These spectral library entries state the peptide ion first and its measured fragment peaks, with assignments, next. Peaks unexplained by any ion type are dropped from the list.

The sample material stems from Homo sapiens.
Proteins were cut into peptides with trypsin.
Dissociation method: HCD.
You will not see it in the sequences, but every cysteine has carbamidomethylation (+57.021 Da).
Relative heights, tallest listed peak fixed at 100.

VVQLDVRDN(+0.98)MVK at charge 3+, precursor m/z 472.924
mz 171.150 abund 100 "a2"
mz 147.113 abund 81 "y1"
mz 130.087 abund 59 "y1-NH3"
mz 129.103 abund 55 "y1-H2O"
mz 228.135 abund 44 "int VQ"
mz 431.728 abund 30 "y7++"
mz 609.813 abund 28 "y10++"
mz 199.145 abund 20 "b2"
mz 104.054 abund 19 "immonium M"
mz 486.236 abund 18 "int DVRD"
mz 659.347 abund 16 "y11++"
mz 600.806 abund 15 "y10-H2O++"
mz 246.182 abund 13 "y2"
mz 1073.534 abund 13 "y9-NH3"
mz 101.072 abund 12 "immonium Q"
mz 377.224 abund 10 "y3"
Estimated confidence: 0.95

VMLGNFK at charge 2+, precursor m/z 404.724
mz 578.332 abund 100 "y5"
mz 203.122 abund 81 "a2"
mz 129.103 abund 41 "y1-H2O"
mz 294.182 abund 37 "y2"
mz 465.248 abund 36 "y4"
mz 561.306 abund 35 "y5-NH3"
mz 709.372 abund 31 "y6"
mz 285.157 abund 29 "int LGN"
mz 147.113 abund 26 "y1"
mz 448.221 abund 24 "y4-NH3"
mz 130.087 abund 23 "y1-NH3"
mz 231.117 abund 17 "b2"
mz 120.082 abund 15 "immonium F"
mz 217.137 abund 11 "int ML-CO"
mz 391.196 abund 11 "y3-NH3"
mz 432.226 abund 11 "int LGNF"
mz 408.226 abund 11 "y3"
mz 276.171 abund 9 "y2-H2O"
mz 245.131 abund 7 "int ML"
Estimated confidence: 0.99

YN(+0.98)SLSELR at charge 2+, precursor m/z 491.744
mz 136.076 abund 100 "immonium Y"
mz 288.204 abund 39 "y2"
mz 504.279 abund 35 "y4"
mz 704.396 abund 35 "y6"
mz 819.423 abund 29 "y7"
mz 617.364 abund 22 "y5"
mz 175.119 abund 13 "y1"
mz 279.097 abund 6 "b2"
mz 417.247 abund 6 "y3"
mz 801.414 abund 5 "y7-H2O"
mz 802.401 abund 5 "y7-NH3"
mz 261.088 abund 5 "b2-H2O"
mz 271.177 abund 5 "y2-NH3"
mz 348.118 abund 4 "b3-H2O"
mz 686.386 abund 4 "y6-H2O"
mz 183.113 abund 4 "int SL-H2O"
mz 262.070 abund 3 "b2-NH3"
mz 158.093 abund 3 "y1-NH3"
mz 173.129 abund 3 "int SL-CO"
mz 217.083 abund 3 "int SE"
mz 487.257 abund 2 "y4-NH3"
mz 201.124 abund 2 "int SL"
Estimated confidence: 0.99

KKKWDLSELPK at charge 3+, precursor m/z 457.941
mz 244.166 abund 100 "y2"
mz 452.264 abund 89 "prec-NH3+++"
mz 129.103 abund 88 "b2++"
mz 573.325 abund 58 "y5"
mz 147.113 abund 42 "y1"
mz 622.359 abund 33 "y10++"
mz 686.411 abund 31 "b5"
mz 564.829 abund 29 "b9++"
mz 226.156 abund 28 "y2-H2O"
mz 335.192 abund 21 "b5-NH3++"
mz 508.285 abund 21 "b8++"
mz 391.732 abund 21 "b6-NH3++"
mz 130.087 abund 19 "y1-NH3"
mz 559.316 abund 19 "y9++ 2nd isotope"
mz 558.813 abund 18 "y9++ isotope"
mz 558.308 abund 16 "y9++"
mz 801.438 abund 15 "y7"
mz 343.706 abund 15 "b5++"
mz 556.318 abund 14 "b9-NH3++"
mz 357.253 abund 13 "y3"
mz 217.083 abund 12 "int SE"
mz 400.247 abund 8 "b6++"
mz 201.124 abund 8 "int LS"
Estimated confidence: 0.99